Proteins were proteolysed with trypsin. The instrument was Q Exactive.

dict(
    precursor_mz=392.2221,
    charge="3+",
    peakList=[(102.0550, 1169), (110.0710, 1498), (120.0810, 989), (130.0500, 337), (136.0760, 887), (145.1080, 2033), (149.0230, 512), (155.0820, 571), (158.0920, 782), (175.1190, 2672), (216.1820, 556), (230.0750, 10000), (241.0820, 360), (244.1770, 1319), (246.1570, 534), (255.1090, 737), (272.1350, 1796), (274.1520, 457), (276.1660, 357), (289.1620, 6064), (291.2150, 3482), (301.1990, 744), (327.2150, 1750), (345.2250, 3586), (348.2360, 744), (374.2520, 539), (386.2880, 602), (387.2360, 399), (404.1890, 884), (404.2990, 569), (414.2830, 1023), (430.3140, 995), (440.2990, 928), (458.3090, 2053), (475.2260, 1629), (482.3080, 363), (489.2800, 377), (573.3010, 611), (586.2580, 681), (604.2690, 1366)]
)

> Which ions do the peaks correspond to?
y1 +R 175.1190, y2 +N 289.1620, y3 +D 404.1890, y4 +A 475.2260, y5 +E 604.2690, b1 +[+144.1021]-V 244.1770, b2 +T 345.2250, b3 +I 458.3090, y1-NH3 158.0920, y2-NH3 272.1350, y5-H2O 586.2580, b2-H2O 327.2150, b3-H2O 440.2990, a1 216.1820, a3 430.3140, int. DN 230.0750, immonium E 102.0550, cleaved tag 145.1080

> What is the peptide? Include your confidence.
[+144.1021]-VTILEADNR
Confidence in the match: almost certain, 99%

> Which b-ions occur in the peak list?
b1, b2 and b3.

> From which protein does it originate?
L-amino-acid oxidase (Il4i1, O09046), residues 84 to 92.

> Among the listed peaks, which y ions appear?
y1, y2, y3, y4 and y5.

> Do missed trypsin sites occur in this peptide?
No.